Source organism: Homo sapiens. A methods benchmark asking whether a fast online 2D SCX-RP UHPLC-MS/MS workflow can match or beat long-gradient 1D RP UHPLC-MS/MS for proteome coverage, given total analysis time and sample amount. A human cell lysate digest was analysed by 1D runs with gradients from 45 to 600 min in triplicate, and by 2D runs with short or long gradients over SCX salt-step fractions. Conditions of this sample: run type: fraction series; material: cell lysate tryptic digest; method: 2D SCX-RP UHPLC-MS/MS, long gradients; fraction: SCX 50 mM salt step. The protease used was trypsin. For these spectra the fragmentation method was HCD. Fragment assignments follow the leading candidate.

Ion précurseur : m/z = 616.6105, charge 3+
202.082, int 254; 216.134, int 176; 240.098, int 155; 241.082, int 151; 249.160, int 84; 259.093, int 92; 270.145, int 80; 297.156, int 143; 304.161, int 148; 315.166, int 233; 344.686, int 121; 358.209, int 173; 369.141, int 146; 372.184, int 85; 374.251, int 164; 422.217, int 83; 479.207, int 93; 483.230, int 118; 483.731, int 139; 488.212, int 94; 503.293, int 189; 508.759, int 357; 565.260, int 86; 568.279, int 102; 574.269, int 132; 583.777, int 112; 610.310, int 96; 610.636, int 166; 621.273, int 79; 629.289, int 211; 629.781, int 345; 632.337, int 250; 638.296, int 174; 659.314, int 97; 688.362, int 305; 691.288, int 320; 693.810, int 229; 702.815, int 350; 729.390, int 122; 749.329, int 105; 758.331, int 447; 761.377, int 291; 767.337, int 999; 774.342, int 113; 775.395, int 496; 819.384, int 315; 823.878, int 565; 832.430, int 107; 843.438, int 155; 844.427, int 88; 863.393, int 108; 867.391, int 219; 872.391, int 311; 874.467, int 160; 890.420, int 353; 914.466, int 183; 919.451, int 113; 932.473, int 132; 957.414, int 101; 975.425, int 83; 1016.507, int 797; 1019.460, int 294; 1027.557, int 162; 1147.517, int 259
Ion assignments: [(374.251, "y3"), (503.293, "y4"), (632.337, "y5"), (761.377, "y6"), (890.420, "y7"), (1019.460, "y8"), (1147.517, "y9"), (574.269, "y9++"), (638.296, "y10++"), (702.815, "y11++"), (767.337, "y12++"), (823.878, "y13++"), (867.391, "y14++"), (202.082, "b2"), (315.166, "b3"), (372.184, "y6-H2O++"), (565.260, "y9-H2O++"), (629.289, "y10-H2O++"), (629.781, "y10-NH3++"), (693.810, "y11-H2O++"), (758.331, "y12-H2O++"), (297.156, "b3-H2O"), (241.082, "internal Q(deam)E-H2O"), (259.093, "internal Q(deam)E")]
Peptide: NSLQ(deam)EQQEEEEEARK (high, 99%)
Formula: C73H118N22O34
Calculated mass: 1846.8181 Da
Precursor mass error: -4.5 ppm
Explained intensity: 49%
Source protein: Myosin-10 (MYH10, P35580)
Measured neutral mass: 1846.810 Da